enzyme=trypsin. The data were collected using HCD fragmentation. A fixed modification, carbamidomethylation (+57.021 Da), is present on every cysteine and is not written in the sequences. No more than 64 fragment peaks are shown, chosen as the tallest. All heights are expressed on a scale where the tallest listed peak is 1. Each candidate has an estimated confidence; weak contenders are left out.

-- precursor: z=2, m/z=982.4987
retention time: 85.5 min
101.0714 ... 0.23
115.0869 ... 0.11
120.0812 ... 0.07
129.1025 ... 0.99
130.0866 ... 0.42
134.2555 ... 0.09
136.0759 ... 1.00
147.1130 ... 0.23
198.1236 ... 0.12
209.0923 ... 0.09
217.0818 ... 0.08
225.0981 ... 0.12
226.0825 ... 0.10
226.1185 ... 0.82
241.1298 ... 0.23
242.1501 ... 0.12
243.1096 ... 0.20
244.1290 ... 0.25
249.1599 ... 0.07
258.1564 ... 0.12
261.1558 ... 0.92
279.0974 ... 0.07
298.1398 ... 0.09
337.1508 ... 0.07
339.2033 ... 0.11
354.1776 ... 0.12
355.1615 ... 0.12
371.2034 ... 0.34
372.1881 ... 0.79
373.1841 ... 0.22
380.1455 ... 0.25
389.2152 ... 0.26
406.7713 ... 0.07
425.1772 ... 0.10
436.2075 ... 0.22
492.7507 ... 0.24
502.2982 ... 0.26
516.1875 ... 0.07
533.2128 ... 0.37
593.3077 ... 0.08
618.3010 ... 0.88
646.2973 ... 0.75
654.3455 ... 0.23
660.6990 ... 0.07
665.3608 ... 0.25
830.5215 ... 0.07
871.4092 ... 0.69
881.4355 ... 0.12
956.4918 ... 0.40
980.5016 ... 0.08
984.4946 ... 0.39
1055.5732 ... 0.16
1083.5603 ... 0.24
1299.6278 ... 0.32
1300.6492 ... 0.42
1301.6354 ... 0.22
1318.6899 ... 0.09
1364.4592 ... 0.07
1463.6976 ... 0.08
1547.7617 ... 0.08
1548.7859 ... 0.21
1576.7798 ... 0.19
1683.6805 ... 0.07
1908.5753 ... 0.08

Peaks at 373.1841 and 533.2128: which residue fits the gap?
The gap is 160.0287, which matches cysteine (C) with carbamidomethylation, residue mass 160.0306.

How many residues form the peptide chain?
A total of 16 residues.

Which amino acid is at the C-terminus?
K, that is, lysine.

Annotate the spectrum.
immonium Q = 101.07, y1-H2O = 129.10, y1-NH3 = 130.09, immonium Y = 136.08, y1 = 147.11, int PQ-CO = 198.12, int TD = 217.08, int PQ = 226.12, b2-NH3 = 241.13, int QI = 242.15, int QN = 243.11, y2-NH3 = 244.13, b2 = 258.16, y2 = 261.16, int DY = 279.10, int IPQ = 339.20, y3-H2O = 371.20, y3-NH3 = 372.19, b3 = 373.18, int TDY = 380.15, y3 = 389.22, b8^2 = 492.75, y4 = 502.30, b4-NH3 = 516.19, b4 = 533.21, a5 = 618.30, b5 = 646.30, int PQIVTD = 654.35, y5 = 665.36, b7 = 871.41, y7 = 881.44, a8 = 956.49, y8 = 980.50, b8 = 984.49, a9 = 1055.57, b9 = 1083.56, b11 = 1299.63, y11 = 1318.69

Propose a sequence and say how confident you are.
TRDCIPQIVTDYLQNK [confident, 99%]

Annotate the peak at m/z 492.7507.
m/z 492.7507 is b8^2: the first 8 residues (TRDCIPQI), charge 2+.